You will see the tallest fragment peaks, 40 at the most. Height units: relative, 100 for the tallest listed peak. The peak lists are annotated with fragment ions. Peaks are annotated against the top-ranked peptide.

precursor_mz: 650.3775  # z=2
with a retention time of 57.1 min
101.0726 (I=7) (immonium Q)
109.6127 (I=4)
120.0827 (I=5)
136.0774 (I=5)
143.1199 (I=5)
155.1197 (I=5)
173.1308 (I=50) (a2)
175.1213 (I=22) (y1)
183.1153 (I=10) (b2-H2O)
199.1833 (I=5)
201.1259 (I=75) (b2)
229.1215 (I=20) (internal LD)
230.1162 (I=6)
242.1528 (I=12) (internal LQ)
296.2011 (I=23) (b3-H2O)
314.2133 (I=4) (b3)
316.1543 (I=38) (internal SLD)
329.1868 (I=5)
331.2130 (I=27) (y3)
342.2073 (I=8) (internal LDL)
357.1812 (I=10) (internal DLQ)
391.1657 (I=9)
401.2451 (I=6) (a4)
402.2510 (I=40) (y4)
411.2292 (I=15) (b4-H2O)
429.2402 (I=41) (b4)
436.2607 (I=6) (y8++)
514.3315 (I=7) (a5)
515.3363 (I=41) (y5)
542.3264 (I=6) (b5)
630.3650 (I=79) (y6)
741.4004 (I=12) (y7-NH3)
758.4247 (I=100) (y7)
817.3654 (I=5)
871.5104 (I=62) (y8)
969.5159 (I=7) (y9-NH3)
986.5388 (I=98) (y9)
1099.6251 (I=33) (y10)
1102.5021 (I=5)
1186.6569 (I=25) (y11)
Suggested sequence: LSLDLQDIAGVR
Est. probability: 0.99
Other candidates: none found
PTMs: none
Monoisotopic mass: 1298.7194 Da
Cleavages seen: 10 of 11
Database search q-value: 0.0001

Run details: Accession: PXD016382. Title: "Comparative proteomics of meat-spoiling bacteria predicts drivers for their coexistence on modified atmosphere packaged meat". Proteins were digested with trypsin. The mass spectrometer used was Q Exactive HF-X, with HCD as the fragmentation method.